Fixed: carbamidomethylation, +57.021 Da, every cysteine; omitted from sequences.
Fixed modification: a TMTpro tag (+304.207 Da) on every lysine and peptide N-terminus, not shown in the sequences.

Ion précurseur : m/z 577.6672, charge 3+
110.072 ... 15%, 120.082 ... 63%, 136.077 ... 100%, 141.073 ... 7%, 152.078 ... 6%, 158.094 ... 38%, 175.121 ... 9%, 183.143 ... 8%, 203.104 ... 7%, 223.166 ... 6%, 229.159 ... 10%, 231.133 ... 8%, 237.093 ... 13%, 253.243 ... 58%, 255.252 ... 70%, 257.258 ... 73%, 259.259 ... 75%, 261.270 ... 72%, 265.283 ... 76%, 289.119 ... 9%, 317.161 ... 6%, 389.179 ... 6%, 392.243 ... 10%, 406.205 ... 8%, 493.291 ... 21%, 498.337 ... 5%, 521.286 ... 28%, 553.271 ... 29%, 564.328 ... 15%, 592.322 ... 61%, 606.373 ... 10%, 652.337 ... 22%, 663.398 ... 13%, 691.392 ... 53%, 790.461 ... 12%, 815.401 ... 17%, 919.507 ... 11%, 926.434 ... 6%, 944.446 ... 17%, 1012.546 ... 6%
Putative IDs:
#1 STLIGEDVNPLIR | 90%
Modifications: only the fixed ones
Explained intensity: 9%
Bond coverage: 6 of 12
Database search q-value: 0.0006
Interpreted peaks: y1 (175.121); y4 (498.337); y9 (1012.546); b1 (392.243); b2 (493.291); b3 (606.373); y1-NH3 (158.094)
Likely co-fragmented peptide: SEAVVEYVFSGSR, charge 3, m/z 578.64; its peaks: y4 (406.205); b2 (521.286); y5 (553.271); b3 (592.322); y6 (652.337); b4 (691.392); b5 (790.461); y7 (815.401); y8 (944.446)

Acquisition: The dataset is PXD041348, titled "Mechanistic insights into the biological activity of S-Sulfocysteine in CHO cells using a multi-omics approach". The sample was prepared from Cricetulus griseus. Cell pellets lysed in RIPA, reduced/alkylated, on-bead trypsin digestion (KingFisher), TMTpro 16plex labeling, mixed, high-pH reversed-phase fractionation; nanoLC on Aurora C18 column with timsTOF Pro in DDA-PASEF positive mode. Sample details: run type: fraction series; strain: CHO-K1 GS; material: cells; extract: tryptic peptides, high pH reversed-phase fraction; fraction: fraction 3. Digestion of the proteins employed trypsin. Which instrument? timsTOF Pro.